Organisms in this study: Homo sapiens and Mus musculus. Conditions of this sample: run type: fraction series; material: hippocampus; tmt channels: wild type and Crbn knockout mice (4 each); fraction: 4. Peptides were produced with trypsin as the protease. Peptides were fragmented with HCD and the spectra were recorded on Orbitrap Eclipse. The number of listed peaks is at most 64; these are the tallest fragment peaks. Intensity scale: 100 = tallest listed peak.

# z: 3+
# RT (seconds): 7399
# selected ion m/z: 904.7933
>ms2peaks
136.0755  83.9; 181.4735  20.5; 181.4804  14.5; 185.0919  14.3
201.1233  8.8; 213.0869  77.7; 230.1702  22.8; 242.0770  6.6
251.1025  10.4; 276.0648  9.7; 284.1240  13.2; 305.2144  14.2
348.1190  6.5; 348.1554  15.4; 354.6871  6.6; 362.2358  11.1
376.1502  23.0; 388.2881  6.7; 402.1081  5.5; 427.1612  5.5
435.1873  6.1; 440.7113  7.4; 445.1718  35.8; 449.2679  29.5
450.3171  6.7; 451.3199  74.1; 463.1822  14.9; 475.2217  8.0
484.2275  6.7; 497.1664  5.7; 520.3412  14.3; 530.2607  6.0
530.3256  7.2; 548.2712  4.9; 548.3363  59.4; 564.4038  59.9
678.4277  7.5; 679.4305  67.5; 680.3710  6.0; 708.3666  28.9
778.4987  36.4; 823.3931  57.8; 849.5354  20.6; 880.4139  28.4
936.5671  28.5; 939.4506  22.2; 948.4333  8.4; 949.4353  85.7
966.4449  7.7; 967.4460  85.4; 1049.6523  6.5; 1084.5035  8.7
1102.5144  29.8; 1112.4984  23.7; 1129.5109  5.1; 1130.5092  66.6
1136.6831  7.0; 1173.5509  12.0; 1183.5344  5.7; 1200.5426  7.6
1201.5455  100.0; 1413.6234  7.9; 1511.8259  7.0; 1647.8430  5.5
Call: [+304.2071]-GSVC[+57.0215]DGSYAPDYSLSAVDLK[+304.2071]
Match confidence: very high
Formula: C106[13C]14H188N24[15N]4O40S | Monoisotopic mass: 2711.3609 Da | Mass error: -1.1 ppm | Matched intensity: 84% | Species: Mus musculus
Assignments: 1201.5455 b9 | 949.4353 b7-H2O | 967.4460 b7 | 136.0755 imm. Y | 213.0869 PD internal | 451.3199 y1 | 679.4305 y3 | 1130.5092 b8 | 564.4038 y2 | 548.3363 b3 | 823.3931 b5 | 778.4987 y4 | 1102.5144 a8 | 449.2679 b2 | 708.3666 b4 | 936.5671 y6 | 880.4139 b6 | 1112.4984 b8-H2O | 376.1502 PDY internal | 939.4506 a7 | 849.5354 y5 | 463.1822 PDYS internal | 185.0919 PD-CO internal | 520.3412 a3 | 305.2144 tag ion | 284.1240 APD internal | 1173.5509 a9 | 362.2358 b1 | 251.1025 SY internal | 276.0648 C[+57.0215]D internal | 201.1233 SL internal | 1413.6234 b11 | 530.3256 b3-H2O | 1511.8259 y11 | 1136.6831 y8 | 1049.6523 y7 | 680.3710 a4 | 1183.5344 b9-H2O